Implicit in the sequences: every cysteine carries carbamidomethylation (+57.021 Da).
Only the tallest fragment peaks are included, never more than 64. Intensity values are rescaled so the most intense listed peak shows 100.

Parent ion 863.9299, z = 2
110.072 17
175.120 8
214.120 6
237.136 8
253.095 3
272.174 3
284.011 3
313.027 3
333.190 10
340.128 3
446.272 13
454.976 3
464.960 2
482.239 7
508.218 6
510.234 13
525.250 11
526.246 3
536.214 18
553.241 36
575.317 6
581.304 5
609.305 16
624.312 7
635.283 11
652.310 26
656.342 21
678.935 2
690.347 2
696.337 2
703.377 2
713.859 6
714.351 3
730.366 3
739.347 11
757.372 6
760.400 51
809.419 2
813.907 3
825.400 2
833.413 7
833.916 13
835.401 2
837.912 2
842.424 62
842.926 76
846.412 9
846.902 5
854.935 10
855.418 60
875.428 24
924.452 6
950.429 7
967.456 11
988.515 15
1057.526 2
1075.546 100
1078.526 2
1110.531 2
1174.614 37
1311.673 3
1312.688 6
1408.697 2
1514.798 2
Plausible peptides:
* (+43.01)-GLSDHVSLDGQELGTR (very strong)
Elemental formula: C70H115N23O28
Calculated mass: 1725.8282 Da
Error: +9.9 ppm
Matched intensity: 60%
Bonds covered: 14 of 15
Source protein: SH3 domain-binding protein 5-like (SH3BP5L, Q7L8J4)
Observed mass: 1725.845 Da
Peak labels: H immonium (110.072), y(1) (175.120), b(2) (214.120), HV internal (237.136), DH internal (253.095), y(3) (333.190), SDH internal (340.128), y(4) (446.272), b(5) (553.241), y(5) (575.317), a(6) (624.312), b(6) (652.310), y(12)^2 (656.342), y(6) (703.377), y(13)^2 (713.859), b(7) (739.347), y(14)^2 (757.372), y(7) (760.400), y(15)^2 (813.907), precursor-NH3^2 (855.418), y(8) (875.428), b(9) (967.456), y(9) (988.515), y(10)-H2O (1057.526), y(10) (1075.546), y(11) (1174.614), y(12) (1311.673), y(13)-H2O (1408.697)

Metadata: In terms of species, the sample is from Homo sapiens. Proteolysis: trypsin. Peptide fragmentation: HCD.